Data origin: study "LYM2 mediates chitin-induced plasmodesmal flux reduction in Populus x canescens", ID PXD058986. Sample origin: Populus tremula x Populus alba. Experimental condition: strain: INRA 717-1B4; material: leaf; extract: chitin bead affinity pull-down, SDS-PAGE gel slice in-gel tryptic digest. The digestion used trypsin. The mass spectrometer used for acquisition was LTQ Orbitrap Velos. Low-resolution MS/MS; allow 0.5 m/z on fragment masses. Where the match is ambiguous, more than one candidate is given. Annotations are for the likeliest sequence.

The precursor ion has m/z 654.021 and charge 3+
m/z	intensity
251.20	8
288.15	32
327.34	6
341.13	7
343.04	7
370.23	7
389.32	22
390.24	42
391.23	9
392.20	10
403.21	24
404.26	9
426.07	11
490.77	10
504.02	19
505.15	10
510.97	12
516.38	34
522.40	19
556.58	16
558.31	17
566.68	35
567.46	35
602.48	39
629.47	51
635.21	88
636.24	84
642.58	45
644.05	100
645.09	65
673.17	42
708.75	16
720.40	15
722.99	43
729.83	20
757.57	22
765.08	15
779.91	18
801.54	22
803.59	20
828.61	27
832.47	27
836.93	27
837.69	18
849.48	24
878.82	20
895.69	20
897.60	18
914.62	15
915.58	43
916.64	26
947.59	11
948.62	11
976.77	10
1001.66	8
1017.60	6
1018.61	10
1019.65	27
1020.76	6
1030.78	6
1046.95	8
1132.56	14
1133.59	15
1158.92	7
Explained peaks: 288.15: y2 +IR | 403.21: y3 +D | 516.38: y4 +L | 629.47: y5 +L | 757.57: y6 +Q | 828.61: y7 +A | 832.47: b8 | 947.59: b9 +D | 1018.61: b10 +A | 1132.56: b11 +N | 566.68: b11 2+ | 602.48: b12 2+ +A | 722.99: b14 2+ +QL | 779.91: b15 2+ +L | 836.93: b16 2+ +D | 404.26: y3 isotope
Best match: KAYEALGVDANAQLLDIR (0.99)
Mods: none
Calculated mass: 1959.0425 Da
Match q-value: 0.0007
Order not fixed by the main ion series: K1-V8, I17-R18